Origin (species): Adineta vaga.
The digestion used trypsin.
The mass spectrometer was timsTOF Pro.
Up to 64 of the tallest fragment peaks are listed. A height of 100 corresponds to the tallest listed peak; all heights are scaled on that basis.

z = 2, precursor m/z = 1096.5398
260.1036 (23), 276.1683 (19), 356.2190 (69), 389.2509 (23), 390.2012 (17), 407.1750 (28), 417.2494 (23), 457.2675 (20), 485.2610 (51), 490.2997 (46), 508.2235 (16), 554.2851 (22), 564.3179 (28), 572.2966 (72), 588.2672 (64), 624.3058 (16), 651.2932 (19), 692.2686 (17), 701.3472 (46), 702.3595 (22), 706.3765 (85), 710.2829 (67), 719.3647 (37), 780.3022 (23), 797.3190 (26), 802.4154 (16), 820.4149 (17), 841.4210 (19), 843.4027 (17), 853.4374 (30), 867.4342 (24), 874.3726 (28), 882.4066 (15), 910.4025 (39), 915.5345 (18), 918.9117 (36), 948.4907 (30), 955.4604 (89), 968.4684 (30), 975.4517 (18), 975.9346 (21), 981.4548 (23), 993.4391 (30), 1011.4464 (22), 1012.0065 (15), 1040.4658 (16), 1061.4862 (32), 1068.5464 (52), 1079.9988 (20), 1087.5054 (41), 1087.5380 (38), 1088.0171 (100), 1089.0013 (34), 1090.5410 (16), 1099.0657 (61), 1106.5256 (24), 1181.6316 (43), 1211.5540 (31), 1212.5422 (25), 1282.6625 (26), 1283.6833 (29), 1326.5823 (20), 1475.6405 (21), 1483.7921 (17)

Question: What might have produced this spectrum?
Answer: VC[Carbamidomethyl]FTSDSLTLLNNYFQAAK
Confidence: very high, 99%

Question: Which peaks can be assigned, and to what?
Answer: 260.1036 b(2), 407.1750 b(3), 417.2494 y(4), 508.2235 b(4), 564.3179 y(5), 692.2686 b(6)-H2O, 710.2829 b(6), 797.3190 b(7), 841.4210 y(7), 882.4066 a(8), 910.4025 b(8), 955.4604 y(8), 993.4391 b(9)-H2O, 1011.4464 b(9), 1068.5464 y(9), 1087.5380 p-H2O 2+, 1088.0171 p-NH3 2+, 1106.5256 b(10)-H2O, 1181.6316 y(10), 1282.6625 y(11)
Likely co-fragmented peptide: IEIESFFDNEDFSETLTR, charge 2, m/z 1096.51; its peaks: 276.1683 y(2), 356.2190 b(3), 389.2509 y(3), 485.2610 b(4), 490.2997 y(4), 572.2966 b(5), 706.3765 y(6), 719.3647 b(6), 853.4374 y(7), 968.4684 y(8), 981.4548 b(8), 1211.5540 y(10), 1326.5823 y(11)